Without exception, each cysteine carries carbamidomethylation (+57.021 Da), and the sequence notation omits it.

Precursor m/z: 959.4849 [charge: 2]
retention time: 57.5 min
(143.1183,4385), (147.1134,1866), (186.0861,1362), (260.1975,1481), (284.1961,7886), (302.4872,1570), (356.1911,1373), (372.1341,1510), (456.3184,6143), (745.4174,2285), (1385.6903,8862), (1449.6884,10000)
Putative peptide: GIIANPNCTTMAAM(+15.99)PVLK, probability 75%; alternatively GIIANPNCTTM(+15.99)AAMPVLK, probability 15%
Precursor neutral mass: 1916.955 Da
Labelled peaks for the leading candidate: 143.1183 a2+ | 147.1134 y1+ | 186.0861 internal-AN | 260.1975 y2+ | 284.1961 b3+ | 372.1341 internal-PNC | 456.3184 y4+ | 745.4174 y7+ | 1385.6903 y13-CH4SO+ | 1449.6884 y13+

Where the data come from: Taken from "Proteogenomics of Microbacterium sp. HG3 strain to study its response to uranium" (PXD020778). Sampled organism(s): Microbacterium sp. Sample conditions: strain: HG3. Digestion was done with trypsin. MS used: Q Exactive HF.